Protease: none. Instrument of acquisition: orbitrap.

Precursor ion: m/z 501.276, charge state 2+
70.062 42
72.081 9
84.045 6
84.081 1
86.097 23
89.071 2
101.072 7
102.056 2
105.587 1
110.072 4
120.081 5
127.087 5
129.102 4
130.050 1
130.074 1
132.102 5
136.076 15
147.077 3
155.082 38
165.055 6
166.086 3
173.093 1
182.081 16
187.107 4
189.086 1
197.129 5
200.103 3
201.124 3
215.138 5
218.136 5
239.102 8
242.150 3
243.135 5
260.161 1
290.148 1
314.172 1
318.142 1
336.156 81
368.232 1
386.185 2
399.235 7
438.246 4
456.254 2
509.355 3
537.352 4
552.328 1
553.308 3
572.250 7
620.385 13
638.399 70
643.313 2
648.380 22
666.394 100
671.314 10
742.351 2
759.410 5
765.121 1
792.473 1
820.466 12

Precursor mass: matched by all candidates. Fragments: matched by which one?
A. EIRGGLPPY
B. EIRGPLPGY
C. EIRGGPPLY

Choice B, EIRGPLPGY.

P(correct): 0.99
Fragment ions:
84.045 imm(E-18)
86.097 imm(L/I)
102.056 a(1)
127.087 int GP-28
136.076 imm(Y)
155.082 int GP
182.081 y(1)
215.138 a(2)
239.102 y(2)
243.135 b(2)
318.142 y(3)-18
336.156 y(3)
399.235 b(3)
438.246 b(4)-18
456.254 b(4)
553.308 b(5)
638.399 a(6)
648.380 b(6)-18
666.394 b(6)
759.410 y(7)
792.473 a(8)
820.466 b(8)
Apparently also in the isolation window: THFDAVAQI/2 at m/z 501.26, with y(1) 132.102, y(2) 260.161, b(3) 386.185, b(5) 572.250, b(6) 671.314, b(7) 742.351